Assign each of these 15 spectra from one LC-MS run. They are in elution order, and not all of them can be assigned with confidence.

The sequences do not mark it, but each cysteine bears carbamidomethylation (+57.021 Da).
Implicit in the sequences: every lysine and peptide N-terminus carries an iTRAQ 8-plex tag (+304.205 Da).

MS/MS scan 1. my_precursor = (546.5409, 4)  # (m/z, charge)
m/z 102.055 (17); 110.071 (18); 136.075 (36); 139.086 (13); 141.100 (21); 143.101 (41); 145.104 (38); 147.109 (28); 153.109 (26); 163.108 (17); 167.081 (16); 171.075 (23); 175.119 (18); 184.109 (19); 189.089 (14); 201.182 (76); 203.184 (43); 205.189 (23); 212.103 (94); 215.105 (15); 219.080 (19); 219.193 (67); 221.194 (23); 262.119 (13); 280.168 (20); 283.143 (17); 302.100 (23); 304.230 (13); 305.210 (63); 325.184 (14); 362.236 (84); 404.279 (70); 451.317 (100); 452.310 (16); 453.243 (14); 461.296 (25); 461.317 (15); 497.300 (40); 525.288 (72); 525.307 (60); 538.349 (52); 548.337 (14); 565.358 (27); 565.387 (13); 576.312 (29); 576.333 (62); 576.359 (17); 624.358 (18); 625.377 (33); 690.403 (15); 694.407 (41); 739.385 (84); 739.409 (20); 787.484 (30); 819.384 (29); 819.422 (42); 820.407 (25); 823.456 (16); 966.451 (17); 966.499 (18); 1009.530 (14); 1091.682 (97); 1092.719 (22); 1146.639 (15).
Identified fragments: y1 at 451.317; y2 at 565.358; y3 at 694.407; y6²⁺ at 525.307; y7 at 1146.639; b1 at 404.279; b2 at 461.296; b3 at 576.333; b6 at 819.422; b7 at 966.499; a3 at 548.337; internal GGF at 262.119; internal GDE at 302.100; internal PNIQ at 453.243; imm E at 102.055; tag ion at 305.210
ID: VGDEGGFAPNIQENK, 0.99
PTMs: only the fixed ones; Calculated monoisotopic mass: 2182.1480 Da; Mass error: -6.2 ppm; Explained intensity: 29%; Backbone bonds with an ion: 10 of 14

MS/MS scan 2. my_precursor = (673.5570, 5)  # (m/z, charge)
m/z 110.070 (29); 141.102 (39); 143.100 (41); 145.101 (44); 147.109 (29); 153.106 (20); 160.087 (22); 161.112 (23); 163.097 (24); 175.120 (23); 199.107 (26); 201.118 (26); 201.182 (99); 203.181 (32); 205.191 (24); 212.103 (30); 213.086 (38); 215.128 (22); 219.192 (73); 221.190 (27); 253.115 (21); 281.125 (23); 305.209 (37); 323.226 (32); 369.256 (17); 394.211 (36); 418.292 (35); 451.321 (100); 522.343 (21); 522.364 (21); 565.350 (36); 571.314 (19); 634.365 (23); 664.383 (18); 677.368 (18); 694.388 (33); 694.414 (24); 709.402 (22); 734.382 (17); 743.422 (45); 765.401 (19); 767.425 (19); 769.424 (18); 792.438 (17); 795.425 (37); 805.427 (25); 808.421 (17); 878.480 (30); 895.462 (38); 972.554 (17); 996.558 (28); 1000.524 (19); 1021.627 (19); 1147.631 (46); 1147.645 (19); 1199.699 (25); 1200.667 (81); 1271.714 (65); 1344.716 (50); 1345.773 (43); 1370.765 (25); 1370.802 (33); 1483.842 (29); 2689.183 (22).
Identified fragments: y1 at 451.321; y2 at 565.350; y3 at 694.414; y7 at 1147.631; b1²⁺ at 369.256; b5 at 1200.667; b6 at 1271.714; b7 at 1370.802; b9²⁺ at 792.438; b11²⁺ at 878.480; y3-NH3 at 677.368; y4-NH3 at 805.427
ID: KYGQDAVNVGDEGGFAPN(deam)IQENK, 0.60 / KYGQDAVNVGDEGGFAPNIQ(deam)ENK, 0.10 / KYGQDAVN(deam)VGDEGGFAPNIQENK, 0.05
Too few site-determining ions to place the modification firmly.

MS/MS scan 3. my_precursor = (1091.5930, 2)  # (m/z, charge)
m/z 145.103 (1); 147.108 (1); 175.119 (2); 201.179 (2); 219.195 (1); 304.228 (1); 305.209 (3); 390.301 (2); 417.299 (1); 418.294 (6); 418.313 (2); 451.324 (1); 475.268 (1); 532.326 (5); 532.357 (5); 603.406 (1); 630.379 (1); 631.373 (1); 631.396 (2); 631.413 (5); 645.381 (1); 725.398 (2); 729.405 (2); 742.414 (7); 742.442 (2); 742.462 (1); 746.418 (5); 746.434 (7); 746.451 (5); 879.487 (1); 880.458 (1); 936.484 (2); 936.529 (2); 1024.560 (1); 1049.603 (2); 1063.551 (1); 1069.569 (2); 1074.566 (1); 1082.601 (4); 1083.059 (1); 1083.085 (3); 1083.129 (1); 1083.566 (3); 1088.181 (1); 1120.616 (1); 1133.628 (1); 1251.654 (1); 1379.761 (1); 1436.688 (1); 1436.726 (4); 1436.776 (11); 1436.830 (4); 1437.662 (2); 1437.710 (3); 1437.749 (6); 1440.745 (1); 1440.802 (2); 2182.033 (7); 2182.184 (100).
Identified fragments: y1 at 175.119; y5 at 475.268; y8 at 742.414; y9 at 879.487; y10 at 936.484; y11 at 1049.603; y12 at 1120.616; y13 at 1251.654; y16 at 1436.726; b1 at 418.294; b2 at 532.326; b3 at 631.413; b4 at 746.434; b12 at 1440.745; y8-NH3 at 725.398; b4-NH3 at 729.405; a1 at 390.301; a3 at 603.406; precursor-H2O²⁺ at 1082.601; precursor-NH3²⁺ at 1083.085; tag ion at 305.209
ID: INVN(deam)GGAMALGHPLGATGAR, 0.99
PTMs: deamidation on N4; Calculated monoisotopic mass: 2181.1631 Da; Mass error: +3.8 ppm; Explained intensity: 26%; Backbone bonds with an ion: 12 of 19

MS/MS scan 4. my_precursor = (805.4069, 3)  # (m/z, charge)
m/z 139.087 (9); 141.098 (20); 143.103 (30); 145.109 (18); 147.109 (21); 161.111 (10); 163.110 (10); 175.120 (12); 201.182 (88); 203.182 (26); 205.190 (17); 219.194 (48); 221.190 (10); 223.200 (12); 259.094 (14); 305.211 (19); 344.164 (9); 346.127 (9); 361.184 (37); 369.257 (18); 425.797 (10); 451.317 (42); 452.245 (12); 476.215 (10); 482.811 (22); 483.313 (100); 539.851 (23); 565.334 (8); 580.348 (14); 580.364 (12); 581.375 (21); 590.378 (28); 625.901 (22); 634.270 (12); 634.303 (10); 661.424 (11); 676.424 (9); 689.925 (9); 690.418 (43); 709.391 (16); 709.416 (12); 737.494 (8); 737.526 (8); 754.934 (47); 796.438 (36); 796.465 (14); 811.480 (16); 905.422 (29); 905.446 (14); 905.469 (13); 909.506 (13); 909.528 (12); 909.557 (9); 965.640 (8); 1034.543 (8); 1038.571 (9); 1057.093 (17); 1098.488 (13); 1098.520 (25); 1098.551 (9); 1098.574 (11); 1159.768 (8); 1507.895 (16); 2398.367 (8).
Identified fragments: y1 at 175.120; y3 at 361.184; y4 at 476.215; y6 at 634.270; y9 at 905.422; b1 at 452.245; b2 at 565.334; b7 at 1098.520; tag ion at 305.211
ID: M(ox)ISTSEEIAQVGTISAN(deam)GER, 0.80

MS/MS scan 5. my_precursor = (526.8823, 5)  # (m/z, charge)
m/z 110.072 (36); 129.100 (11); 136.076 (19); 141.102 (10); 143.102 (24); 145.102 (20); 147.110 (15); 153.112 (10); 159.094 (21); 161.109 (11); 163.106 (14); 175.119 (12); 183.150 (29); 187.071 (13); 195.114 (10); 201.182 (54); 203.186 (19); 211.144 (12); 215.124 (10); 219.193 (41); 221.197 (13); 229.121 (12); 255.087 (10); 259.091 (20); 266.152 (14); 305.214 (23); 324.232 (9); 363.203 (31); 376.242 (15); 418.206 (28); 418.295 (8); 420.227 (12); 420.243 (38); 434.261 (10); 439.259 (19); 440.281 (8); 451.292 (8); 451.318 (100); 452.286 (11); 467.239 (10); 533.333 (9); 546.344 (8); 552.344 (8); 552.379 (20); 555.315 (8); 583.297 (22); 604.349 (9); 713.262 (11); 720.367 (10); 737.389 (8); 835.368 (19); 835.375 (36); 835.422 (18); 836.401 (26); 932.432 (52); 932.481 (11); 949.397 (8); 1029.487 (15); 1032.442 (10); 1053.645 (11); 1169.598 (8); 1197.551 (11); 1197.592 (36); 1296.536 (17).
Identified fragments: y1 at 451.318; y17³⁺ at 737.389; b1 at 420.243; b2 at 583.297; b3 at 720.367; b4 at 835.375; b4²⁺ at 418.206; b5 at 932.432; b6 at 1029.487; b8 at 1197.592; a2 at 555.315; internal PPPA at 363.203; imm H at 110.072; imm Y at 136.076; tag ion at 305.214
ID: DYHDPPPAPLIDAEELTK selected as M+1, 0.40

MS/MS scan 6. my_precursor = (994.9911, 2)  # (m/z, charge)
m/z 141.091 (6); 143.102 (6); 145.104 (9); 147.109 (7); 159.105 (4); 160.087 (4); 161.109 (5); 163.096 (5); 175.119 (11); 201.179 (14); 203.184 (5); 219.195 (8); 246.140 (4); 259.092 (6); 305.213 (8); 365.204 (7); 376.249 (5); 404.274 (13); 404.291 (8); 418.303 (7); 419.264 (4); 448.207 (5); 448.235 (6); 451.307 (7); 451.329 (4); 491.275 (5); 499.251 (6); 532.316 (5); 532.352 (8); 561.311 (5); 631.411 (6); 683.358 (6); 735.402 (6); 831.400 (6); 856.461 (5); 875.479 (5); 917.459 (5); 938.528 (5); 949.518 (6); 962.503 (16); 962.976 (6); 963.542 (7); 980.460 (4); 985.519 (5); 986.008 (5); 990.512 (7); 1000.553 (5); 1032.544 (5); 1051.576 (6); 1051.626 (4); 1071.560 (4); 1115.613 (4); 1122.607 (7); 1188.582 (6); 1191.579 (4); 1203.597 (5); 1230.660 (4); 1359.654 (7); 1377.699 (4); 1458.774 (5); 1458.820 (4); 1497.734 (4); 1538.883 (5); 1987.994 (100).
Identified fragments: y1 at 175.119; b2 at 491.275; b4 at 735.402; b11 at 1497.734; precursor-CH4SO²⁺ at 962.503; precursor at 1987.994; tag ion at 305.213
ID: GEMLM(ox)LNIGSMSTGAR selected as M+1, 0.25 / GEMLMLNIGSM(ox)STGAR selected as M+1, 0.10 / GEMLMLN(deam)IGSM(ox)STGAR, 0.10

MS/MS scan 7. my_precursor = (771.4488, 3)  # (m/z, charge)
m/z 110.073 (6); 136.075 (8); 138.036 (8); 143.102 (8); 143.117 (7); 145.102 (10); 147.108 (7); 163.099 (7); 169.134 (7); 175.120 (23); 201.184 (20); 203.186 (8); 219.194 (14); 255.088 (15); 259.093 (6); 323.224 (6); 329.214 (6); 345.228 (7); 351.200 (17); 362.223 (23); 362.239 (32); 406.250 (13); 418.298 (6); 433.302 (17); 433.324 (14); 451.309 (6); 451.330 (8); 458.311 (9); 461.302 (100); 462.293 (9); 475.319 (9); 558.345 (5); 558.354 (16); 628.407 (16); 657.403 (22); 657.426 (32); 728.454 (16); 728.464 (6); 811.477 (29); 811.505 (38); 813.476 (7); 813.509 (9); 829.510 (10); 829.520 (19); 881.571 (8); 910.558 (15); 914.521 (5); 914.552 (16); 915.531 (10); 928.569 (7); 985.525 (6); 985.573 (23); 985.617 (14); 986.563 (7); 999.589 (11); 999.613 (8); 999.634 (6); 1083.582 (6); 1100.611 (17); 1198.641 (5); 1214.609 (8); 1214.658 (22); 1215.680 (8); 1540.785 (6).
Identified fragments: y1 at 175.120; y3 at 345.228; y4 at 458.311; y6 at 628.407; y8 at 813.509; y9 at 914.552; y10 at 985.573; y11 at 1100.611; y12 at 1214.658; b1 at 362.239; b2 at 461.302; b3 at 558.354; b4 at 657.426; b5 at 728.464; b6 at 829.510; b7 at 928.569; b8 at 999.613; y11-NH3 at 1083.582; b6-H2O at 811.505; b7-H2O at 910.558; a2 at 433.302
ID: GVPVATVAVNN(deam)ATNAGLLAVR, 0.75 / GVPVATVAVNNATN(deam)AGLLAVR, 0.15
Too few site-determining ions to place the modification firmly.

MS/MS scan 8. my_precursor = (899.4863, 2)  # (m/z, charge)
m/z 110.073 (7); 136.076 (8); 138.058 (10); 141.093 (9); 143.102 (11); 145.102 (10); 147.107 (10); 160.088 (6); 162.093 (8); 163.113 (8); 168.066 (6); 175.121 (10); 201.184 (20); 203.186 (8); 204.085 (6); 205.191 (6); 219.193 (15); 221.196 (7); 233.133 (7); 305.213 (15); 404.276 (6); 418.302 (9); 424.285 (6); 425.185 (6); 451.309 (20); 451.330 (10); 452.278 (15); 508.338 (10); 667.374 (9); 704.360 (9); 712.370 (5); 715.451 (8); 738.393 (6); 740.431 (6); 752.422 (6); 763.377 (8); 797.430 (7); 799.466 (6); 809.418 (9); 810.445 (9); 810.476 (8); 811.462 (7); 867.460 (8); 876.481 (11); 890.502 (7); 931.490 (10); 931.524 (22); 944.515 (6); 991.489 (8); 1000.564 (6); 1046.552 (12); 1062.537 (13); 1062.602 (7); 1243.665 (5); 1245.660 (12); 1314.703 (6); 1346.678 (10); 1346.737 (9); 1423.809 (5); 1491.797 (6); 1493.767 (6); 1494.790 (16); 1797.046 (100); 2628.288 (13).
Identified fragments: y1 at 175.121; y7 at 715.451; y9 at 931.524; y10 at 1046.552; y12 at 1245.660; y13 at 1346.678; b1 at 452.278; b4 at 752.422; b5 at 867.460; a1 at 424.285; tag ion at 305.213
ID: FTQAN(deam)SEVSALLGR, 0.75

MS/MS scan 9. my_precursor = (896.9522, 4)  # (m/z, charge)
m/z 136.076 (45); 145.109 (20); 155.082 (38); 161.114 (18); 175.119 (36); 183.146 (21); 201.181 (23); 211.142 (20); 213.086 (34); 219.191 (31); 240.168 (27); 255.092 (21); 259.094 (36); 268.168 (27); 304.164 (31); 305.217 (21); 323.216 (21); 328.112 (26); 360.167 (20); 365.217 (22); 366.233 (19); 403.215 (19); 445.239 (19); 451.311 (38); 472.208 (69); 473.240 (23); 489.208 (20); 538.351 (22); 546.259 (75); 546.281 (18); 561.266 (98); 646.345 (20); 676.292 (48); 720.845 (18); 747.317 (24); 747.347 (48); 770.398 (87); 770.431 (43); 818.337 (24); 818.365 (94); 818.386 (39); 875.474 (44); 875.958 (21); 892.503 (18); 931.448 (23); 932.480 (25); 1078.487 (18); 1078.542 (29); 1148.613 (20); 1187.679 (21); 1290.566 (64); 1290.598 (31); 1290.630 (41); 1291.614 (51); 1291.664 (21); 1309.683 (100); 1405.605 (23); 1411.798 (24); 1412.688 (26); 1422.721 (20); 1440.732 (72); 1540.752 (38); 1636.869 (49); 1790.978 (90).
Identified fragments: y1 at 175.119; y2 at 304.164; y4 at 561.266; y5 at 676.292; y6 at 747.317; y7 at 818.365; y8 at 931.448; y11 at 1290.598; y12 at 1405.605; b8 at 1309.683; b9 at 1440.732; b10²⁺ at 770.398; b11 at 1636.869; b12²⁺ at 875.474; b8-H2O at 1291.664; b8-H2O²⁺ at 646.345; b9-H2O at 1422.721; internal LPG at 268.168; internal DPD at 328.112; internal PLPG at 365.217; internal PDFI at 473.240; internal PGIYD at 546.259; imm Y at 136.076
ID: QLRPYMESMVPLPGIYDPDFIAAN(deam)QEER, 0.98
PTMs: deamidation on N24; Calculated monoisotopic mass: 3583.7634 Da; Mass error: +4.5 ppm; Explained intensity: 46%; Backbone bonds with an ion: 14 of 27

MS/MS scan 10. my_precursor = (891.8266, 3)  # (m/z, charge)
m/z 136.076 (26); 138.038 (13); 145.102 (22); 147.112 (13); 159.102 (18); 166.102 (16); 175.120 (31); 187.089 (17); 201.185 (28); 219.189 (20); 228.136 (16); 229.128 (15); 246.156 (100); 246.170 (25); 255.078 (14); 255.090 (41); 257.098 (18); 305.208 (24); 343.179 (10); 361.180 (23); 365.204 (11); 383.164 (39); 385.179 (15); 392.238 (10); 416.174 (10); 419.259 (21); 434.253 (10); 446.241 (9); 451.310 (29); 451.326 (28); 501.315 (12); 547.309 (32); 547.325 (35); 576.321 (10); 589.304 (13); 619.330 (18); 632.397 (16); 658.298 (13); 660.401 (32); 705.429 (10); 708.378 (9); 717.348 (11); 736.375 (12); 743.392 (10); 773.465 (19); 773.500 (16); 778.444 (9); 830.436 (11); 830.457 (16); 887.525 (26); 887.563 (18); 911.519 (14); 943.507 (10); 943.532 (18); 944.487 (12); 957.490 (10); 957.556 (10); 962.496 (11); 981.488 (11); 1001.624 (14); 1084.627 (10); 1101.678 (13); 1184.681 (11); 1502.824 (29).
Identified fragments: y1 at 175.120; y2 at 246.156; y3 at 361.180; y5 at 589.304; y6 at 717.348; y7 at 830.436; y8 at 943.532; b1 at 419.259; b2 at 547.309; b3 at 660.401; b5 at 887.525; b7 at 1101.678; b11 at 1502.824; y2-NH3 at 229.128; b7-NH3 at 1084.627; b8-H2O at 1184.681; a3 at 632.397
ID: NQILNLTTDNANILLQIDN(deam)AR selected as M+1, 0.80

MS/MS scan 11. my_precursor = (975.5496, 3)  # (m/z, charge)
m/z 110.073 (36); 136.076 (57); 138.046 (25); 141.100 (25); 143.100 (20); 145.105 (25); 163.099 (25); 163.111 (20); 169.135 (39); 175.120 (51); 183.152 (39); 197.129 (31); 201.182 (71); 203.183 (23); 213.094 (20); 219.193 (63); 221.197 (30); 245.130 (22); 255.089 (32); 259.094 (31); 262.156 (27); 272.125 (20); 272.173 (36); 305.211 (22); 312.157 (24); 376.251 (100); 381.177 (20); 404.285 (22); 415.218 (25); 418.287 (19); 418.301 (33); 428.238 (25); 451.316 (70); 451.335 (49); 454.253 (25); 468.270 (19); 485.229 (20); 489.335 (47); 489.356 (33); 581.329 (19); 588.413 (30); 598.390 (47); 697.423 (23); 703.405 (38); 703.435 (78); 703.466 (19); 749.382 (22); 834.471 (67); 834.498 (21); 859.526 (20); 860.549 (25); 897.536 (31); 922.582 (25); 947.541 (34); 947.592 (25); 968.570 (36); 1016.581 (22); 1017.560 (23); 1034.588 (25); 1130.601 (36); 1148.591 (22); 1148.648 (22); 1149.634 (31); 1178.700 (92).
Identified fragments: y1 at 451.316; y2 at 598.390; y5 at 897.536; y6 at 968.570; y8 at 1178.700; b1 at 376.251; b2 at 489.335; b3 at 588.413; b4 at 703.435; b5 at 834.471; b6 at 947.541; b7 at 1034.588; b8 at 1148.648; b7-H2O at 1016.581; b7-NH3 at 1017.560; b8-H2O at 1130.601; internal AAE at 272.125; internal PVN(deam) at 312.157; internal PIAAEV at 581.329; tag ion at 305.211
ID: ALVN(deam)MISNPVN(deam)STVPIAAEVFK, 0.40 / ALVN(deam)MISNPVNSTVPIAAEVFK selected as M+1, 0.30 / ALVN(deam)MISN(deam)PVNSTVPIAAEVFK, 0.25

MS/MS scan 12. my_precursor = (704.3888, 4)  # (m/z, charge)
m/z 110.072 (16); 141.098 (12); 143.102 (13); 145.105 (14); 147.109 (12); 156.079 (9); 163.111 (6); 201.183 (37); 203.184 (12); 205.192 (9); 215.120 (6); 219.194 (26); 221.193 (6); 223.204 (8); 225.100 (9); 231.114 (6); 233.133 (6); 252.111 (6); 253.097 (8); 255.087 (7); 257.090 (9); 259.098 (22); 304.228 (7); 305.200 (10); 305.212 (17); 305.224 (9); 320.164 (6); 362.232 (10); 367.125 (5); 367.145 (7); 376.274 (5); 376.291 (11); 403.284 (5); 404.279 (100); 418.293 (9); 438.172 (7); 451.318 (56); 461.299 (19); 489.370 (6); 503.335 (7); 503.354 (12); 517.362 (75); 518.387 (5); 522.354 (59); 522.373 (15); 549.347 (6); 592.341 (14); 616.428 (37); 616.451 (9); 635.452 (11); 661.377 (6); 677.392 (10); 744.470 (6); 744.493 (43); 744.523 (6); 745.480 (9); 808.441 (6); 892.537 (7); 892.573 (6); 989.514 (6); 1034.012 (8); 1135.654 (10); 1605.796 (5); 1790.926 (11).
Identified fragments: y1 at 451.318; y2 at 522.354; y3 at 635.452; b1 at 404.279; b2 at 517.362; b3 at 616.428; b4 at 744.493; b11 at 1605.796; b13 at 1790.926; b15²⁺ at 1034.012; a1 at 376.291; a2 at 489.370; internal AN(deam)HN at 438.172; imm H at 110.072; tag ion at 305.212
ID: VLVQFEDFAN(deam)HNAFELLAK, 0.45 / VLVQFEDFANHN(deam)AFELLAK, 0.40 / VLVQFEDFANHNAFELLAK selected as M+1, 0.05 / VLVQ(deam)FEDFANHNAFELLAK, 0.05

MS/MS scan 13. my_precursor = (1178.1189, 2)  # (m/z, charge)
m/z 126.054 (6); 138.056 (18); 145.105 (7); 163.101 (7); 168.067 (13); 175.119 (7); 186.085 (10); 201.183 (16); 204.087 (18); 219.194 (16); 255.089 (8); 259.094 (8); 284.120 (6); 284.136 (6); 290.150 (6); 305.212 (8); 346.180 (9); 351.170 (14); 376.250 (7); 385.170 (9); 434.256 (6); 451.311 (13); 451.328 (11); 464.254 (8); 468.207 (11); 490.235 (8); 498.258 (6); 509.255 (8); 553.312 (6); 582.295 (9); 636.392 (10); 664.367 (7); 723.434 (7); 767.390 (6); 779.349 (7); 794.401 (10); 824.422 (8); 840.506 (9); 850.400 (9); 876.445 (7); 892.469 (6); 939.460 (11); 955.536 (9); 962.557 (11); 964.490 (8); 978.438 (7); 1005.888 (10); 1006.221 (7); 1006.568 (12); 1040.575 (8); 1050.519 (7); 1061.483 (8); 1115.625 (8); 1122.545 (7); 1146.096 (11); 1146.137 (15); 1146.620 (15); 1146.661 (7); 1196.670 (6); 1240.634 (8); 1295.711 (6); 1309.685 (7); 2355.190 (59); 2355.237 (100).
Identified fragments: y1 at 451.311; y4 at 840.506; y5 at 955.536; b1 at 376.250; b5 at 824.422; b6 at 939.460; precursor at 2355.190; tag ion at 305.212
ID: AMGIM(ox)N(deam)SFINDIFEK, 0.35 / AM(ox)GIMN(deam)SFINDIFEK, 0.25 / AM(ox)GIMNSFINDIFEK selected as M+1, 0.05

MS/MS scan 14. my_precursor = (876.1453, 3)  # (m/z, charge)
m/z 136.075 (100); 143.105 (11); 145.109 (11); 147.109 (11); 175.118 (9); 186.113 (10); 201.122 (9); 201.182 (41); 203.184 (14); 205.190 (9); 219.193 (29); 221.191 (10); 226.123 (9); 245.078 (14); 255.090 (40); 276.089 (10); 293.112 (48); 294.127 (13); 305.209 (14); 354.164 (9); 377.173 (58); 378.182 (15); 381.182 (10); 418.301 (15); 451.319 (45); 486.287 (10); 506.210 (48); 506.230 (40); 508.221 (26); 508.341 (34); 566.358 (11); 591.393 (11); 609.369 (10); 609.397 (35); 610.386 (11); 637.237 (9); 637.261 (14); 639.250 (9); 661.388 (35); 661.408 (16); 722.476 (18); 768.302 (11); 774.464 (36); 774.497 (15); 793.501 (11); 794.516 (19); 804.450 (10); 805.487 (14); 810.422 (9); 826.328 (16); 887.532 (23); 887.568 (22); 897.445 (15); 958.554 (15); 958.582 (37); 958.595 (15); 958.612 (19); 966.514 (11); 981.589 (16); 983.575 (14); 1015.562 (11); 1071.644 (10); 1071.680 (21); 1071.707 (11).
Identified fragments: y1 at 451.319; y4 at 810.422; y5 at 897.445; b1 at 418.301; b3 at 661.388; b4 at 774.464; b6 at 958.582; b7 at 1071.680
ID: LQDIIAILGMDELSEDDK, 0.90
PTMs: only the fixed ones; Calculated monoisotopic mass: 2625.4033 Da; Mass error: +4.1 ppm; Explained intensity: 17%; Backbone bonds with an ion: 8 of 17

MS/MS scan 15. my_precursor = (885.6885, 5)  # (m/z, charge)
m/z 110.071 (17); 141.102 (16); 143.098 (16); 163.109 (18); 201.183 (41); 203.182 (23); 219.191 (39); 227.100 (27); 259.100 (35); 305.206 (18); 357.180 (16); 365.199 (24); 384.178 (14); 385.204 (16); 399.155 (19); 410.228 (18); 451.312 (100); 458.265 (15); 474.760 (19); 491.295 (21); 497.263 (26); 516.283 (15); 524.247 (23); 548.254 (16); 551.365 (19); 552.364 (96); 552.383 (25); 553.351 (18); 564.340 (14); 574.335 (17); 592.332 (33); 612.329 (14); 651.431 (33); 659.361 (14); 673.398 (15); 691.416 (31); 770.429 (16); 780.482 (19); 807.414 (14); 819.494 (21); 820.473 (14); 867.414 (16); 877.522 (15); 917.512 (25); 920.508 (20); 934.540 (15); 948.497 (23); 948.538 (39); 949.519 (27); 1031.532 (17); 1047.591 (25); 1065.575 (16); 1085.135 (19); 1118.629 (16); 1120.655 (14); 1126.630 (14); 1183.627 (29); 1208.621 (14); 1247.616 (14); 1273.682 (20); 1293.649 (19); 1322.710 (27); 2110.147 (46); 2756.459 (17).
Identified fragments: y1 at 451.312; y2 at 552.364; y3 at 651.431; y4 at 780.482; y5 at 877.522; y6 at 934.540; y26³⁺ at 1126.630; b1 at 491.295; b2 at 592.332; b3 at 691.416; b5 at 948.497; b6 at 1047.591; b7 at 1118.629; b13 at 2110.147; b19 at 2756.459; y6-NH3 at 917.512; y7-NH3²⁺ at 516.283; b2-H2O at 574.335; b3-H2O at 673.398; a2 at 564.340; a5 at 920.508; imm H at 110.071
ID: WTVQEVAESVKEDFGTIDILVHSLANGPEVTK, 0.90
PTMs: only the fixed ones; Calculated monoisotopic mass: 4423.4043 Da; Mass error: +0.4 ppm; Explained intensity: 42%; Backbone bonds with an ion: 14 of 31

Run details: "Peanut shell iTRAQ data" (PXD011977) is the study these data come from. Derived from Arachis hypogaea. Sample conditions: run type: fraction series; material: shell; extract: high-pH reversed-phase peptide fraction; itraq channels: mixed treatment conditions. enzyme=trypsin. For these measurements the instrument was TripleTOF 5600.